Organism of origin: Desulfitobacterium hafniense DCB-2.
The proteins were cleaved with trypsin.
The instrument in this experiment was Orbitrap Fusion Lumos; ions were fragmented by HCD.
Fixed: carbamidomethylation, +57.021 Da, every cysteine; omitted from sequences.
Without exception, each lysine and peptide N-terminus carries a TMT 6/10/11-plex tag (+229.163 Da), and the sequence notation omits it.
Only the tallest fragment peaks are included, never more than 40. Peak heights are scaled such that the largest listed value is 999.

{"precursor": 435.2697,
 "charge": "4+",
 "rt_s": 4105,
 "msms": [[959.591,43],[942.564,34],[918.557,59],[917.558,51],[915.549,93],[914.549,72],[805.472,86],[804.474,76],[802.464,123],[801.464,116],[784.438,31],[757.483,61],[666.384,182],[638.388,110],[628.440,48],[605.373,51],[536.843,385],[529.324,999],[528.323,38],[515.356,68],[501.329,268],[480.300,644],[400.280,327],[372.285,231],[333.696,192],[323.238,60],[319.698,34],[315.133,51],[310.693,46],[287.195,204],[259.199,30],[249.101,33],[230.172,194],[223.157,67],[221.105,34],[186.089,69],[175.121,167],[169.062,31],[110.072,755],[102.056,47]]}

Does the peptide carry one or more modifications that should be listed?
Nope.

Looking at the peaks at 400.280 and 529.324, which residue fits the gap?
For a gap of 129.044, the match is glutamate (E), with residue mass 129.043.

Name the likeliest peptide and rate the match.
GIEHIGQELKR, 99%

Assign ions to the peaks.
y1	175.121
y3 2+	323.238
y6	959.591
y6 2+	480.300
y7 2+	536.843
y8 2+	605.373
b1	287.195
b2	400.280
b3	529.324
b4	666.384
b4 2+	333.696
y2-NH3	515.356
y3-NH3	628.440
y4-NH3	757.483
y6-NH3	942.564
a1	259.199
a2	372.285
a3	501.329
a4	638.388
GQ internal	186.089
GQE internal	315.133
imm(E)	102.056
imm(H)	110.072
cleaved tag	230.172

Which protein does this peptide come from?
Glycerol operon regulatory protein (Dhaf_4386, B8FVI9), residues 231 to 241.

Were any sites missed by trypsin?
missed=1; after K10.